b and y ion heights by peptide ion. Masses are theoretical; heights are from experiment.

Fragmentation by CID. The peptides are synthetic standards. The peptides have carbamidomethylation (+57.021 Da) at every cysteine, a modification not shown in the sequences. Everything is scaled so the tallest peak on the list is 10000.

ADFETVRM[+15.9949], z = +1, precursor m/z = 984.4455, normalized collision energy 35
322.154/10 <y2>
421.223/58 <y3>
463.182/36 <b4>
522.270/408 <y4>
564.230/129 <b5>
651.313/150 <y5>
663.298/284 <b6>
798.381/10000 <y6>
819.400/1937 <b7>
913.408/30 <y7>

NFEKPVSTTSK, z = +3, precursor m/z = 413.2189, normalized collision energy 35
147.113/83 <y1>
168.100/8 <y3^2>
218.624/191 <y4^2>
234.145/2198 <y2>
260.132/45 <b4^2>
262.119/1552 <b2>
262.140/1552 <y5^2>
308.658/16 <b5^2>
358.192/406 <b6^2>
360.200/316 <y7^2>
391.161/316 <b3>
401.708/10000 <b7^2>
424.248/486 <y8^2>
436.240/506 <y4>
452.232/21 <b8^2>
488.769/5210 <y9^2>
519.256/100 <b4>
523.272/1180 <y5>
546.272/152 <b10^2>
562.303/1986 <y10^2>
616.309/22 <b5>
622.341/66 <y6>
715.377/119 <b6>
719.393/488 <y7>
802.409/21 <b7>
847.488/6 <y8>

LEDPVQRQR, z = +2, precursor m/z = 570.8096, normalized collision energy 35
175.119/79 <y1>
243.134/58 <b2>
294.172/23 <y4^2>
303.178/84 <y2>
343.706/59 <y5^2>
358.161/67 <b3>
392.233/10000 <y6^2>
449.746/1711 <y7^2>
459.279/26 <y3>
514.268/137 <y8^2>
554.282/91 <b5>
587.337/35 <y4>
682.341/31 <b6>
686.406/24 <y5>
783.458/21 <y6>
838.442/87 <b7>
898.485/21 <y7>
966.500/124 <b8>
1027.528/2 <y8>

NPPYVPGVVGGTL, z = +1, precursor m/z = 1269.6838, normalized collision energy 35
446.261/103 <y5>
472.219/47 <b4>
545.329/26 <y6>
571.287/420 <b5>
602.351/20 <y7>
668.340/78 <b6>
699.404/10000 <y8>
725.362/108 <b7>
798.472/1207 <y9>
824.430/1366 <b8>
923.499/2083 <b9>
961.535/113 <y10>
980.520/460 <b10>
1037.542/503 <b11>
1058.588/2715 <y11>
1138.589/1394 <b12>
1155.641/7959 <y12>

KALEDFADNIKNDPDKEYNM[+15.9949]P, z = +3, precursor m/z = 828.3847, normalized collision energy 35
263.106/111 <y2>
279.150/157 <b5^2>
313.223/146 <b3>
377.149/297 <y3>
388.203/212 <b7^2>
399.179/265 <y6^2>
442.266/506 <b4>
505.218/382 <y8^2>
540.212/423 <y4>
557.293/1478 <b5>
559.280/544 <b10^2>
619.753/278 <y10^2>
623.327/474 <b11^2>
669.255/964 <y5>
680.349/1755 <b12^2>
683.801/997 <y11^2>
704.361/1769 <b6>
737.862/10000 <b13^2>
740.343/1393 <y12^2>
775.398/6372 <b7>
786.389/1289 <b14^2>
797.350/4546 <y6>
797.364/4546 <y13^2>
843.902/1578 <b15^2>
890.396/1655 <y15^2>
890.425/1655 <b8>
912.377/476 <y7>
963.931/2356 <y16^2>
972.471/1080 <b17^2>
1004.468/1215 <b9>
1009.430/4084 <y8>
1021.444/1186 <y17^2>
1054.003/1192 <b18^2>
1085.965/1077 <y18^2>
1111.024/3879 <b19^2>
1117.552/2444 <b10>
1124.456/817 <y9>
1142.507/1631 <y19^2>
1178.026/1775 <y20^2>
1184.542/2002 <b20^2>
1238.499/862 <y10>
1245.647/473 <b11>
1359.690/113 <b12>
1366.594/216 <y11>
1474.717/304 <b13>
1686.797/57 <b15>
1708.748/58 <y14>
1779.785/21 <y15>